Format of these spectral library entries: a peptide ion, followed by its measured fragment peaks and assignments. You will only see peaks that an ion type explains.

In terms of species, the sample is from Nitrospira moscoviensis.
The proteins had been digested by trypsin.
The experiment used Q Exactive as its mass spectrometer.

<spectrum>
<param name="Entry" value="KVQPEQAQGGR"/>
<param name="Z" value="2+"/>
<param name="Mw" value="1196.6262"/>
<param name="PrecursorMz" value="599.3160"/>
<MZ>84.045 84.081 101.071 101.107 112.086 158.091 175.118 200.175 210.159 211.142 228.134 228.168 289.160 338.216 355.157 356.226 400.191 417.216 421.706 476.730 488.254 590.799 616.311 745.352 842.405 953.436 970.464 1069.528</MZ>
<rel_int>3 90 6 16 7 3 11 7 8 4 6 9 16 22 6 13 4 11 4 29 21 4 14 5 100 10 18 13</rel_int>
<assignment>"Imm-E-H2O" "Imm-K-NH3" "Imm-Q" "a1" "Imm-R-NH3" "y1-NH3" "y1" "a2" "b2-H2O" "b2-NH3" "internal-VQ" "b2" "y3" "b3-H2O" "internal-QPE" "b3" "y4-NH3" "y4" "y8(2+)" "y9-H2O(2+)" "y5" "precursor-NH3(2+)" "y6" "y7" "y8" "y9-NH3" "y9" "y10"</assignment>
</spectrum>
Reliability: 99%

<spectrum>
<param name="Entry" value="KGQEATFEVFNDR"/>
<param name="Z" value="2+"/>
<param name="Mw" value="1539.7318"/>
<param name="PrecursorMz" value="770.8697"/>
<MZ>120.080 175.118 314.180 315.130 514.265 551.253 650.319 762.356 779.358 926.426 1027.464 1227.539</MZ>
<rel_int>13 100 16 14 17 25 27 20 26 44 38 24</rel_int>
<assignment>"Imm-F" "y1" "b3" "internal-GQE" "b5" "y4" "y5" "precursor-NH3(2+)" "y6" "y7" "y8" "y10"</assignment>
</spectrum>
Reliability: 99%

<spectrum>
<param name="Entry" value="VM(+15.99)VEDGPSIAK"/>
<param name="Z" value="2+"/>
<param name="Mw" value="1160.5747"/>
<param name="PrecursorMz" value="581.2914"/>
<MZ>84.045 84.081 86.097 129.102 130.086 147.112 183.112 200.139 218.149 219.114 247.110 346.179 357.142 515.317 549.294 572.337 687.363 816.396 915.478</MZ>
<rel_int>9 49 62 100 22 39 15 15 12 19 59 8 7 7 8 26 12 16 33</rel_int>
<assignment>"Imm-E-H2O" "Imm-K-NH3" "Imm-L/I" "y1-H2O" "y1-NH3" "y1" "b2-CH4SO" "y2-H2O" "y2" "a2" "b2" "b3" "internal-DGPS" "y5" "precursor-CH4SO(2+)" "y6" "y7" "y8" "y9"</assignment>
</spectrum>
Reliability: 99%

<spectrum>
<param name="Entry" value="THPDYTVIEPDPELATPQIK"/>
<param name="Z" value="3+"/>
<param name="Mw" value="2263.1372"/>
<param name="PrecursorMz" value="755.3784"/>
<MZ>239.113 260.197 339.201 340.186 376.148 451.190 477.198 485.306 498.788 576.265 586.356 657.389 697.287 715.302 770.471 796.356 814.371 899.507 996.562 1056.489 1208.632</MZ>
<rel_int>34 14 23 27 16 12 11 100 42 22 33 47 12 19 54 59 36 21 66 23 16</rel_int>
<assignment>"b2" "y2" "internal-PQI" "internal-IEP" "internal-PDY" "b4" "internal-PDYT" "y4" "y9(2+)" "internal-PDYTV" "y5" "y6" "b6-H2O" "b6" "y7" "b7-H2O" "b7" "y8" "y9" "b9" "y11"</assignment>
</spectrum>
Reliability: 90%

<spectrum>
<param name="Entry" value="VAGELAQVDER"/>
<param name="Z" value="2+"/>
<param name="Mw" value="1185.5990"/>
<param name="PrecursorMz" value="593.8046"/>
<MZ>86.097 101.071 102.055 129.066 143.117 159.075 171.112 175.118 185.128 187.070 200.102 228.133 243.133 258.107 300.154 304.160 313.183 329.179 357.175 371.192 419.185 518.254 629.281 646.314 717.349 830.432 999.478 1016.490 1087.541</MZ>
<rel_int>25 6 11 14 91 4 79 39 7 31 8 30 9 36 17 100 6 11 17 18 15 20 9 39 76 45 6 53 21</rel_int>
<assignment>"Imm-L/I" "Imm-Q" "Imm-E" "internal-AG" "a2" "internal-GE-CO" "b2" "y1" "internal-LA" "internal-GE" "internal-AQ" "b3" "internal-EL" "internal-AGE" "internal-GEL" "y2" "internal-LAQ" "a4" "b4" "internal-AGEL" "y3" "y4" "y5-NH3" "y5" "y6" "y7" "y9-NH3" "y9" "y10"</assignment>
</spectrum>
Reliability: 99%

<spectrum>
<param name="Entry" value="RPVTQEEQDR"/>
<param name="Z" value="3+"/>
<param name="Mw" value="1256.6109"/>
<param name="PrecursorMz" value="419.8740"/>
<MZ>101.071 102.055 112.086 157.107 158.091 175.118 218.636 254.160 272.133 273.117 290.143 325.232 335.217 353.226 401.172 411.705 418.202 436.263 454.273 529.231 547.241 554.332 582.332 658.271 676.282 711.366 787.319</MZ>
<rel_int>36 38 18 9 17 100 9 37 7 6 15 12 9 44 14 13 33 24 15 9 29 6 14 8 25 8 9</rel_int>
<assignment>"Imm-Q" "Imm-E" "Imm-R-NH3" "y1-H2O" "y1-NH3" "y1" "b4-H2O(2+)" "b2" "y2-H2O" "y2-NH3" "y2" "a3" "b3-H2O" "b3" "y3-NH3" "b7-H2O(2+)" "y3" "b4-H2O" "b4" "y4-H2O" "y4" "a5" "b5" "y5-H2O" "y5" "b6" "y6-NH3"</assignment>
</spectrum>
Reliability: 99%